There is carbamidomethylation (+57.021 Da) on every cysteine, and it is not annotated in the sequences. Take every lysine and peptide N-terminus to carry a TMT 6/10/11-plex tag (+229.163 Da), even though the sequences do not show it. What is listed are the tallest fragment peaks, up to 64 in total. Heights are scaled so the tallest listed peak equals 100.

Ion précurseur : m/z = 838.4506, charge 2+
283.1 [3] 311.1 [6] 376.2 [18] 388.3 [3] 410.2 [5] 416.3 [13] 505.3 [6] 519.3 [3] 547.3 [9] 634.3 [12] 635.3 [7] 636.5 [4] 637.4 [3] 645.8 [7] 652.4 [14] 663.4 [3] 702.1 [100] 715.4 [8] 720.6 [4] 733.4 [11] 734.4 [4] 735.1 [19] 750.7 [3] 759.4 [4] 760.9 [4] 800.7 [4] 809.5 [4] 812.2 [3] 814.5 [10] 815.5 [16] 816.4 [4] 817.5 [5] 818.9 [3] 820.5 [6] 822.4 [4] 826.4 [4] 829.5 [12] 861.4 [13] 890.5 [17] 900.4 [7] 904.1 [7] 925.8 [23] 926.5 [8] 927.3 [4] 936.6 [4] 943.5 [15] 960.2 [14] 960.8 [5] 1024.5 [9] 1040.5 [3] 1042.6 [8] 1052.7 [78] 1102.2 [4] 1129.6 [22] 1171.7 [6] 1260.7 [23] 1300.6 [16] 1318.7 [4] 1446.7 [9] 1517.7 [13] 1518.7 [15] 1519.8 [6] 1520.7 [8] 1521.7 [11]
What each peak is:
y1 376.2
a1 388.3
b1 416.3
y2 505.3
a2 519.3
b2 547.3
b3 634.3
y3 652.4
b4-H2O 715.4
b4 733.4
b4 iso1 734.4
y4 815.5
y4 iso1 816.4
p-H2O++ 829.5
b5 861.4
y5-NH3 926.5
y5-NH3 iso1 927.3
y5 943.5
b6 1024.5
y6 1042.6
y7 1129.6
b7 1171.7
y8 1260.7
b8 1300.6
Best candidate: WMSVQYFEK (99%)
Modifications: only the fixed ones | Molecular formula: C74[13C]8H120N14[15N]2O19S | Bonds covered: 8 of 8 | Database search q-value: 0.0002 | Protein: Centrosomal protein of 152 kDa (CEP152, O94986) | Measured neutral mass: 1674.887 Da

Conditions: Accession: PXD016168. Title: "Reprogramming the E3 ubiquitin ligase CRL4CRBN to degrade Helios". The sample originates from Homo sapiens. The sample: run type: fraction series; strain: Jurkat; material: cells; health: T-cell acute lymphoblastic leukemia cell line; time: 4 hours; tmt channels: vehicle (DMSO) x3, ALV1 1 µM, ALV2 1 µM; fraction: 1. Protease used: trypsin. MS instrument: Orbitrap Fusion Lumos | fragmentation: CID. Low-resolution MS/MS; allow 0.5 m/z on fragment masses.